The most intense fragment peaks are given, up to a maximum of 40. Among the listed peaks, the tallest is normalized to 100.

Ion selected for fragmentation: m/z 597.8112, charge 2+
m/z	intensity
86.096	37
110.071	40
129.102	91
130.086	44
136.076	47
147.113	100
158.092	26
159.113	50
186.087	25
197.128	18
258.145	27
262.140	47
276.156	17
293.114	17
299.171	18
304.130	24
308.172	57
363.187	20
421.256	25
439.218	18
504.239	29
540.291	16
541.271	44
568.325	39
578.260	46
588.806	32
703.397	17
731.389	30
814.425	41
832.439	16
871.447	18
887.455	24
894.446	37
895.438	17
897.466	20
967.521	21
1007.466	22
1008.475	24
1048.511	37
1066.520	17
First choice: IH[Carbamidomethyl]IFYTTDK, favoured
Fragment annotation:
m/z 86.10: immonium L/I
m/z 110.07: immonium H
m/z 129.10: y1-H2O
m/z 130.09: y1-NH3
m/z 136.08: immonium Y
m/z 147.11: y1
m/z 262.14: y2
m/z 308.17: b2
m/z 363.19: y3
m/z 421.26: b3
m/z 541.27: y8++
m/z 568.33: b4
m/z 588.81: precursor-H2O++
m/z 703.40: a5
m/z 731.39: b5
m/z 814.43: b6-H2O
m/z 832.44: b6
m/z 887.46: y7
m/z 1048.51: b8

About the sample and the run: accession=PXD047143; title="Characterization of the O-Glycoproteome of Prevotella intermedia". Organism: Prevotella intermedia ATCC 25611 = DSM 20706. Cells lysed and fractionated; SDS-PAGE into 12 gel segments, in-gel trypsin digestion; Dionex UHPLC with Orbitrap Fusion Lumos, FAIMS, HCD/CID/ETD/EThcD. enzyme=trypsin. Spectrometer: Orbitrap Fusion Lumos.